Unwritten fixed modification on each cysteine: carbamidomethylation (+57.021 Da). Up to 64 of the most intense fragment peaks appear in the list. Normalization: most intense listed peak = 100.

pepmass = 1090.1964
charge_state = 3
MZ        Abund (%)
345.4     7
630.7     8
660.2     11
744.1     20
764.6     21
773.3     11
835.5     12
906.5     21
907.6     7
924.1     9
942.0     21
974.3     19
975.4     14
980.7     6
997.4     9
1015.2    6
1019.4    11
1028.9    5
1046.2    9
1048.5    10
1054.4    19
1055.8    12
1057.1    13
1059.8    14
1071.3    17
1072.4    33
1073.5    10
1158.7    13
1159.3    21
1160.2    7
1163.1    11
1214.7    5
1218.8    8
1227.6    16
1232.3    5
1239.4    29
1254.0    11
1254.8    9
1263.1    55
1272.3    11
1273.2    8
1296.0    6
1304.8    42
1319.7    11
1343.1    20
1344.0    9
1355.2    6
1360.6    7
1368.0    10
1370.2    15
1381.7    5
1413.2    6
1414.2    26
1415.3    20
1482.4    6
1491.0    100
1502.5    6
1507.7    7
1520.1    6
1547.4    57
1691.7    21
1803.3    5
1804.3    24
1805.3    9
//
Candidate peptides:
#1 (pyro)-QAFDDAIAELDTLGEESYKDSTLIMQLLR [probable, 90%]
Modified residues: cyclisation to pyroglutamate on the N-terminus
Molecular formula: C143H226N34O51S
Precursor error: -5.6 ppm
Bonds covered: 11 of 28
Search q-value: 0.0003
Species: Oryza sativa
Neutral mass: 3267.567 Da
Order not fixed by the main ion series: Q1-F3, L10-L13, G14-L23, M25-L27
Fragment assignments: 660.2: y5 or y17-H2O+++, 744.1: b7, 773.3: y6, 942.0: y16++, 980.7: y26+++, 1163.1: y20++, 1218.8: y21-H2O++, 1227.6: y21++, 1263.1: y22++, 1296.0: b24-H2O++, 1304.8: b24++, 1319.7: y23++, 1355.2: y24++, 1482.4: b27-H2O++, 1491.0: b27++, 1547.4: b28++

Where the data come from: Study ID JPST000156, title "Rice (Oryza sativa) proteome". Species of origin: Oryza sativa. Experimental condition: material: undifferentiated cultured cells; extract: tryptic digest; fraction: IEF fraction 1. The peptides come from proteins digested with trypsin. The data come from LTQ Orbitrap. Low-resolution MS/MS; allow 0.5 m/z on fragment masses.